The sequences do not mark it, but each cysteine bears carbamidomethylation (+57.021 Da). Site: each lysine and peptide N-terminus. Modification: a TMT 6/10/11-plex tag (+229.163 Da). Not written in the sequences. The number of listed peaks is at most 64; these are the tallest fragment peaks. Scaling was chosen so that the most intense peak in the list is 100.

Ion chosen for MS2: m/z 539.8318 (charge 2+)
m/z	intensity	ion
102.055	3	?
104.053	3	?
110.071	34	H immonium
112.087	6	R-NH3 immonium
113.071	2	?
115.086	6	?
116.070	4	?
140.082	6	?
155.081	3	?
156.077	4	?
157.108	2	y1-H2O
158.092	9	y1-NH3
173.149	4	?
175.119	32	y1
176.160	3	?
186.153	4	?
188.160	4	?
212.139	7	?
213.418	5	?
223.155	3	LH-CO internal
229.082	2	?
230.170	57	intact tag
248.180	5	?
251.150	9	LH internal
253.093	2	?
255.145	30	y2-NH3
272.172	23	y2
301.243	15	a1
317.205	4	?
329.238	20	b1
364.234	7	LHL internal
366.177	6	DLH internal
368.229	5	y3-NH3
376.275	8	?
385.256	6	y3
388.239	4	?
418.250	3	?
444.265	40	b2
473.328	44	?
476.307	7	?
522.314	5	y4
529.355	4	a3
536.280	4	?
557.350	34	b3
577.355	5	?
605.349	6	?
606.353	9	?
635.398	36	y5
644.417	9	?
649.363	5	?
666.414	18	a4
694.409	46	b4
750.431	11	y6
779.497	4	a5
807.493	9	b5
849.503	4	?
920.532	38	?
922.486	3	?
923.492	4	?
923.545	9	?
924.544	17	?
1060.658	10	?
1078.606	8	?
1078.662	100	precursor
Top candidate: VDLHLPR (prob. 99%)
Modifications: only the fixed ones
Elemental formula: C46[13C]4H84N13[15N]O12
Theoretical neutral mass: 1077.6498 Da
Precursor error: -0.7 ppm
Intensity explained: 68%
Bonds covered: 6 of 6
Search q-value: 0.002
Order not shown by the fragments: none

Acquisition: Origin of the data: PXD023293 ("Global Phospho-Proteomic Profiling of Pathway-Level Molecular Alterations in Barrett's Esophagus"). Origin (species): Homo sapiens. Conditions of this sample: material: esophageal biopsy; multiplexed: Barrett's esophagus, paired adjacent normal and non-Barrett's control biopsies. The digest was prepared with trypsin. MS instrument: Q Exactive HF-X. The peak lists were processed by MaxQuant, which moves fragments of known charge to their 1+ m/z.